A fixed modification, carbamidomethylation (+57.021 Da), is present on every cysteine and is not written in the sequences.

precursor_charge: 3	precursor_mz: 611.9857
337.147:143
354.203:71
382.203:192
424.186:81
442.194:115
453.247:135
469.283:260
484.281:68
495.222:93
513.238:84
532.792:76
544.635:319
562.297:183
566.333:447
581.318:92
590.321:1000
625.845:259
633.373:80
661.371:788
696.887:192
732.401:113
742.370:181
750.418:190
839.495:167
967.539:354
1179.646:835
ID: DSPAAAAAPDGATATKPKPP (0.90)
Monoisotopic mass: 1832.9268 Da | Mass error: +4.6 ppm | Matched intensity: 73% | Backbone bonds with an ion: 8 of 19 | Observed mass: 1832.935 Da | Peptide ends: one end was not made by the enzyme
Identified fragments:
337.147:143 unassigned
354.203:71 unassigned
382.203:192 unassigned
424.186:81 b5-H2O+
442.194:115 b5+
453.247:135 internal PAAAAA
469.283:260 unassigned
484.281:68 y10++
495.222:93 b6-H2O+
513.238:84 b6+
532.792:76 y11-H2O++
544.635:319 y18+++
562.297:183 unassigned
566.333:447 unassigned
581.318:92 y12-H2O++
590.321:1000 y12++
625.845:259 y13++
633.373:80 unassigned
661.371:788 y14++
696.887:192 y15++
732.401:113 y16++
742.370:181 unassigned
750.418:190 unassigned
839.495:167 y8+
967.539:354 y10+
1179.646:835 y12+

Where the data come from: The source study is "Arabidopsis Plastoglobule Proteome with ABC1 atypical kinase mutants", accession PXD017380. The sample was obtained from Arabidopsis thaliana. Thylakoids pelleted from leaf homogenate; plastoglobules released by sonication and floated on sucrose, lyophilized; SDS-PAGE, lanes cut into 7 or 9 slices, in-gel trypsin digestion; label-free nano-LC-MS/MS on Q Exactive. Sample conditions: strain: Col-0; time: 2.5 weeks growth; medium: soil, 16 hour photoperiod. Proteolysis was carried out with trypsin. Spectra were acquired on Q Exactive.